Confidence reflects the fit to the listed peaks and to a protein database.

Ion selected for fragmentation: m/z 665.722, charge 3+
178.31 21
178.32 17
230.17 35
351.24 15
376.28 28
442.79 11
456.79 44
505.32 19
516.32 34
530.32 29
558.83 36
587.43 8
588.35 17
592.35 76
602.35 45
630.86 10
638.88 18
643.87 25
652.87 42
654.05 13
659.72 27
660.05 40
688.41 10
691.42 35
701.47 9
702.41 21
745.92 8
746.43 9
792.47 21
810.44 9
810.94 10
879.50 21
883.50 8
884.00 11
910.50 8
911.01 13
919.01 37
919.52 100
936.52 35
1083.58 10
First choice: [+229.1629]-K[+229.1629]GGPNFGSTVSEK[+229.1629] (0.99)
Mods: a TMT 6/10/11-plex tag on the N-terminus, a TMT 6/10/11-plex tag on K1 and a TMT 6/10/11-plex tag on K13 | Elemental formula: C80[13C]12H150N19[15N]3O26 | Bonds covered: 10 of 12 | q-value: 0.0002 | Species: Arabidopsis thaliana | Residues the ladder does not order: P4-N5
Peak assignments: 592.35 y3, 602.35 b8++, 456.79 b5++, 652.87 b9++, 660.05 p-NH3+++, 558.83 b7++, 691.42 y4, 230.17 cleaved tag, 936.52 y7, 530.32 b6++, 376.28 y1, 659.72 p-H2O+++, 643.87 b9-H2O++, 792.47 y5, 702.41 b10++, 879.50 y6, 505.32 y2, 351.24 b3++, 1083.58 y8, 810.94 b12++ M+1, 701.47 b3, 746.43 b11++ M+1, 810.44 b12++, 587.43 b1, 745.92 b11++

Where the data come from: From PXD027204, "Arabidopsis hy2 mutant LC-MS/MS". The sample material stems from Arabidopsis thaliana. The sample: strain: Col-4; material: seedlings; genotype: wild type; medium: half-strength Murashige and Skoog, 1% sucrose, agar; fraction: 5. The proteins underwent trypsin digestion. MS2 spectra: HCD, acquired on Orbitrap Fusion Lumos.